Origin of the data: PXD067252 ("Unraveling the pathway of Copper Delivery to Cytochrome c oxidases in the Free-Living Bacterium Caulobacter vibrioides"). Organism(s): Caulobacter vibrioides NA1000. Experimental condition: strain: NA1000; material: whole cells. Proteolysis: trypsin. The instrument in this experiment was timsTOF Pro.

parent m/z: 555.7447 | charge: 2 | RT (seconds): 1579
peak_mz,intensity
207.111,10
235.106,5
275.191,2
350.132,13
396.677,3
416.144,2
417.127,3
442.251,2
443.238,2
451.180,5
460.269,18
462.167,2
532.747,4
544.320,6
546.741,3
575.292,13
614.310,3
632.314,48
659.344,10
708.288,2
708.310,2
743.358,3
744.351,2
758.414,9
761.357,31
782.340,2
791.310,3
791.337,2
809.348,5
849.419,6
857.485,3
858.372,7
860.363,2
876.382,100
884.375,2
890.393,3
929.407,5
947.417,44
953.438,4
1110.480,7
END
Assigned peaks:
- a2, 207.111
- b2, 235.106
- b3, 350.132
- int DEGD, 417.127
- y3-NH3, 443.238
- y3, 460.269
- p-H2O²⁺, 546.741
- y4, 575.292
- y5-H2O, 614.310
- y5, 632.314
- y6, 761.357
- y7-H2O, 858.372
- y7, 876.382
- y8-H2O, 929.407
- y8, 947.417
- p, 1110.480
Putative peptide: YADEGDWVR - 0.99
Monoisotopic mass: 1109.4778 Da
Precursor error: -2.6 ppm
Share of listed intensity explained: 78%
Cleavages seen: 6 of 8
From protein: RND family efflux transporter, MFP subunit (CCNA_03300, A0A0H3CC02)
Protein positions: 100-108
Termini: one end was not made by the enzyme
Residues whose order the peaks leave open: W7-R9